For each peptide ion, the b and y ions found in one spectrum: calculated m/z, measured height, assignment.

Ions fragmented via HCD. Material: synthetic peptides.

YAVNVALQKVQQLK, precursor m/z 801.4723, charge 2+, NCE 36
147.113	15	y1
235.108	100	b2
260.197	12	y2
334.176	20	b3
388.255	7	y3
448.219	26	b4
492.814	1	y8(2+)
516.314	22	y4
528.332	6	y9(2+)
547.287	12	b5
577.866	4	y10(2+)
615.382	29	y5
618.325	5	b6
634.888	5	y11(2+)
684.422	5	y12(2+)
719.941	2	y13(2+)
731.409	1	b7
743.477	25	y6
859.467	1	b8
871.536	16	y7
984.620	32	y8
1055.657	56	y9
1086.631	5	b10
1154.726	13	y10
1214.689	3	b11
1268.769	15	y11
1367.837	3	y12

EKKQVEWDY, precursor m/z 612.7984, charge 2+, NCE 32
182.081	100	y1
258.145	9	b2
297.108	97	y2
386.240	11	b3
464.748	7	b7(2+)
483.187	18	y3
514.298	20	b4
522.261	40	b8(2+)
548.277	7	y8(2+)
742.409	38	b6
928.489	21	b7
967.452	27	y7
1043.516	20	b8

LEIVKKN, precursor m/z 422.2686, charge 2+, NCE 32
133.061	11	y1
243.134	100	b2
261.156	50	y2
301.205	15	y5(2+)
389.251	49	y3
488.319	41	y4
601.403	64	y5
730.446	33	y6

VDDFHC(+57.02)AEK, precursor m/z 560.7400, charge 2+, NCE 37
147.113	41	y1
215.103	36	b2
276.155	15	y2
322.645	27	y5(2+)
330.130	39	b3
347.193	17	y3
396.179	27	y6(2+)
453.692	22	y7(2+)
477.198	1	b4
507.223	100	y4
511.206	38	y8(2+)
614.257	11	b5
644.282	75	y5
774.288	11	b6
791.350	36	y6
845.325	8	b7
906.377	32	y7
974.367	3	b8
1021.404	49	y8

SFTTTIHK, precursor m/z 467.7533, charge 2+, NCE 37
147.113	33	y1
235.108	36	b2
284.172	100	y2
336.155	4	b3
350.703	2	y6(2+)
397.256	15	y3
498.303	20	y4
599.351	29	y5
700.399	52	y6
847.467	1	y7

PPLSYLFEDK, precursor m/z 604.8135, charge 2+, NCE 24
147.113	16	y1
195.113	5	b2
262.140	50	y2
308.197	11	b3
391.182	4	y3
395.229	3	b4
538.251	8	y4
556.287	100	y9(2+)
558.292	4	b5
651.335	5	y5
671.376	9	b6
814.398	6	y6
818.445	8	b7
901.430	20	y7
947.487	41	b8
1014.514	19	y8
1062.514	25	b9
1111.567	40	y9

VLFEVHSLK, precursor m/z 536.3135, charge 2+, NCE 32
147.113	6	y1
213.160	38	b2
260.197	2	y2
347.229	10	y3
360.228	3	b3
430.237	28	y7(2+)
484.288	18	y4
486.779	18	y8(2+)
489.271	3	b4
583.356	22	y5
712.399	29	y6
859.467	100	y7
972.551	14	y8

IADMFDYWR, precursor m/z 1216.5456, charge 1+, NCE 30
175.119	31	y1
300.155	19	b3
361.198	10	y2
431.196	5	b4
524.262	100	y3
578.264	4	b5
639.289	7	y4
693.291	11	b6
917.397	98	y6
1032.424	8	y7
1042.434	5	b8

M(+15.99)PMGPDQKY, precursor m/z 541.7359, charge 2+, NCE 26
182.081	100	y1
245.095	35	b2
310.176	26	y2
376.136	33	b3
419.692	19	y7(2+)
433.157	13	b4
438.235	35	y3
451.199	15	b8(2+)
468.218	17	y8(2+)
645.237	53	b6
650.314	19	y5
707.336	66	y6
773.296	40	b7
838.376	41	y7
901.391	24	b8
935.429	23	y8

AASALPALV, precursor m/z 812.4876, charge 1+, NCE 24
231.170	2	y2
301.151	7	b4
399.260	100	y4
414.235	25	b5
511.287	3	b6
512.344	6	y5
582.325	14	b7
670.413	1	y7
695.409	28	b8